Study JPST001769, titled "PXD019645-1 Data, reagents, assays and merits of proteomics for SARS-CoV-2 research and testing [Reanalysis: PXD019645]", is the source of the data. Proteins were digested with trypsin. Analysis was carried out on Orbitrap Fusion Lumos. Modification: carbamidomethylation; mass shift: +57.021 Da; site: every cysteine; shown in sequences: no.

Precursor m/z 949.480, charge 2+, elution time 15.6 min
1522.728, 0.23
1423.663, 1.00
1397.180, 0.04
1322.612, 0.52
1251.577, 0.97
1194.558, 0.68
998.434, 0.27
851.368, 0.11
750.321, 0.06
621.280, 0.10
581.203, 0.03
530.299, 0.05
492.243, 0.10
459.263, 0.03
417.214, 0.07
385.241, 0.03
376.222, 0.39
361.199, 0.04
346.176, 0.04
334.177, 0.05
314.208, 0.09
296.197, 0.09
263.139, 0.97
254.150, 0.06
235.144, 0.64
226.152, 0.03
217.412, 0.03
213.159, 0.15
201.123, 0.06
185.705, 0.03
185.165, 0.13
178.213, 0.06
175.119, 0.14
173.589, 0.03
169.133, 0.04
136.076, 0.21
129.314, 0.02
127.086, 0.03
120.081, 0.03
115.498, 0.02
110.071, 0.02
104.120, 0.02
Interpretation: YVLVTAGPVFTEEMWR (confident, 99%)
Modified residues: none
Chemical formula: C89H132N20O24S
Calculated mass: 1896.9444 Da
Explained intensity: 91%
Bonds covered: 13 of 15
Residues whose order the peaks leave open: Y1-V2, P8-V9
Identified fragments: F immonium = 120.081, Y immonium = 136.076, y1 = 175.119, int VL-CO = 185.165, int VT = 201.123, int VL = 213.159, a2 = 235.144, int GPV = 254.150, b2 = 263.139, int LVT-H2O = 296.197, int LVT = 314.208, y2 = 361.199, b3 = 376.222, int LVTA = 385.241, y3 = 492.243, y4 = 621.280, y5 = 750.321, y6 = 851.368, y7 = 998.434, y9 = 1194.558, y10 = 1251.577, y11 = 1322.612, y12 = 1423.663, y13 = 1522.728